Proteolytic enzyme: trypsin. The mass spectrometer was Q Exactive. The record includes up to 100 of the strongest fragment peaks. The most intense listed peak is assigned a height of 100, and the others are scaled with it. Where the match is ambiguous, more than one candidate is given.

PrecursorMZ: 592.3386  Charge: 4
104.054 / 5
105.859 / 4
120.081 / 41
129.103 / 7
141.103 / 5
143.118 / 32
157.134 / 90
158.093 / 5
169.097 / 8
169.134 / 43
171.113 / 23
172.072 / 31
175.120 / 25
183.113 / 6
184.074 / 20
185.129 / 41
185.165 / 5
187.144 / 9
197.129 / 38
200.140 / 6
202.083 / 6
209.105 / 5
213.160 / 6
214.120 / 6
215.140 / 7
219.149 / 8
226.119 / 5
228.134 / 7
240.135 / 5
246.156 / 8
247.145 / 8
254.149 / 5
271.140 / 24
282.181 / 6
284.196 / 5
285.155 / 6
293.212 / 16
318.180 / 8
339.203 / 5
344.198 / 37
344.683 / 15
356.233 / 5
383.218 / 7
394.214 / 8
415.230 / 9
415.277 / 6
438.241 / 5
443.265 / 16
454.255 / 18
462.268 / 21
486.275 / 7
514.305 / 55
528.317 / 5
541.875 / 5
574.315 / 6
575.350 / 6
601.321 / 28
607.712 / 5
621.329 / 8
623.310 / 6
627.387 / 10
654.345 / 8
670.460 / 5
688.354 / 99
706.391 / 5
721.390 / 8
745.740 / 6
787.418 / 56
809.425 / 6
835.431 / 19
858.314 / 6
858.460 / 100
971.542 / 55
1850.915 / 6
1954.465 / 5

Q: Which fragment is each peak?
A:
ion	m/z
y8	858.460
y6	688.354
a2	157.134
y7	787.418
internal PVFVA	514.305
y9	971.542
internal PV-CO	169.134
b2	185.129
immonium F	120.081
internal PV	197.129
internal PVF	344.198
internal VA-CO	143.118
internal GN	172.072
y5	601.321
y1	175.120
internal GNV	271.140
internal VA	171.113
y4	454.255
internal PVFV	443.265
y6^2	344.683
b6	627.387
y7^2	394.214
internal VF	247.145
internal VF-CO	219.149
y2	246.156
internal FVA	318.180
internal NL	228.134
y3	383.218
y9^2	486.275
b3	282.181
internal NV	214.120
internal SN	202.083
internal VL	213.160
internal NL-CO	200.140
internal NLG	285.155
internal VAL	284.196
b5	528.317
y1-NH3	158.093
internal AH	209.105
internal VL-CO	185.165

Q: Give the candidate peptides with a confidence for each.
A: ALPVFVALSNLGNVLAVSFAHAR (0.99)

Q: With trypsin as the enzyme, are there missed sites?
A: Zero missed sites.